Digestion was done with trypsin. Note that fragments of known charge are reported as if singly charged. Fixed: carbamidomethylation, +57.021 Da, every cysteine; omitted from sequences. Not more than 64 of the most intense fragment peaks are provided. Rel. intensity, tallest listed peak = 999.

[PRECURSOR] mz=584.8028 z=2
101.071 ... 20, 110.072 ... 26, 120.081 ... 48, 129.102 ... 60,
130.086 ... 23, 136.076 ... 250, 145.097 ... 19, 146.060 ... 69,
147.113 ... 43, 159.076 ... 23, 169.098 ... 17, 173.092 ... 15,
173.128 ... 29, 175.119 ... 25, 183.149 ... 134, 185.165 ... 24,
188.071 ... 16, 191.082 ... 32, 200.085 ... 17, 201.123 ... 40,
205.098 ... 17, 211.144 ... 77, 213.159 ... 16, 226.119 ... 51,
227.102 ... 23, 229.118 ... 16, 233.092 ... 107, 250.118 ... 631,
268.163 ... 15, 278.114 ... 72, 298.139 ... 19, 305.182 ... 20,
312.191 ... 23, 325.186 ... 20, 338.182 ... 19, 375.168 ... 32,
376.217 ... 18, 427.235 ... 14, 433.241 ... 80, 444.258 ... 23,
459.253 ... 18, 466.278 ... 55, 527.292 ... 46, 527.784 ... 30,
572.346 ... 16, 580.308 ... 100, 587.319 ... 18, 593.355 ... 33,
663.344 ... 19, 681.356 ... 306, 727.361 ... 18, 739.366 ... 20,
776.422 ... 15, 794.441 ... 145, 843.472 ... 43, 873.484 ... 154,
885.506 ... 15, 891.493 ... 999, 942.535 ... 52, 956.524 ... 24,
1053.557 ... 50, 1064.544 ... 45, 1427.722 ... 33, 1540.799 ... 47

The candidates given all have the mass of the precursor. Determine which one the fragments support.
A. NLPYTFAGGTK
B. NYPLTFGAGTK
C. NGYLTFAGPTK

B fits best. b and y ion matches: 7 for A, 11 for B and 2 for C.

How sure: 99%
Assigned peaks:
- y1, 147.113
- y3, 305.182
- y4, 376.217
- y5, 433.241
- y6, 580.308
- y7, 681.356
- y8, 794.441
- y9, 891.493
- y10 2+, 527.784
- b2, 278.114
- b3, 375.168
- y1-H2O, 129.102
- y1-NH3, 130.086
- y7-H2O, 663.344
- y9-H2O, 873.484
- a2, 250.118
- internal GT, 159.076
- internal PL-CO, 183.149
- internal FG, 205.098
- internal PL, 211.144
- internal PLT, 312.191
- internal PLTFGA, 587.319
- imm. F, 120.081
- imm. Y, 136.076